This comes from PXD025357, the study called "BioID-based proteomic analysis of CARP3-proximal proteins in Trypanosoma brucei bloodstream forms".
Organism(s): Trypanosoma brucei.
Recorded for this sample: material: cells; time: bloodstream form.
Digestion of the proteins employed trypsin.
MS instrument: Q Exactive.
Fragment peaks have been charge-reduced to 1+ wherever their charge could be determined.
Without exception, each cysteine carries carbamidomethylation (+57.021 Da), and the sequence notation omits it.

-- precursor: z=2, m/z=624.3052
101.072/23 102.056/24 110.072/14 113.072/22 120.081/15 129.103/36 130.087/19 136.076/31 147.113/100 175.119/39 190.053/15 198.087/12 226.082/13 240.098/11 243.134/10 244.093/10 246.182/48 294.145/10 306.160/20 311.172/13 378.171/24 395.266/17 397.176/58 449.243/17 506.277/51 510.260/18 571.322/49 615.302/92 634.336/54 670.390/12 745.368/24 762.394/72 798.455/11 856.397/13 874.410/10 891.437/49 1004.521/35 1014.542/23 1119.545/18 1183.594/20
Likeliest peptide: QS(fo)LEQQSLMR [fair]; (fo)-QSLEQQSLMR [speculative]
Too few site-determining ions to place the modification firmly.
Neutral mass: 1246.596 Da
Fragment matches, assuming the first:
- 175.119: y1
- 306.160: y2
- 506.277: y4
- 634.336: y5
- 762.394: y6
- 891.437: y7
- 1004.521: y8
- 1119.545: y9
- 244.093: b2
- 745.368: y6-NH3
- 874.410: y7-NH3
- 226.082: b2-H2O
- 101.072: a1
- 615.302: prec-H2O++
- 243.134: internal-LE
- 102.056: immonium E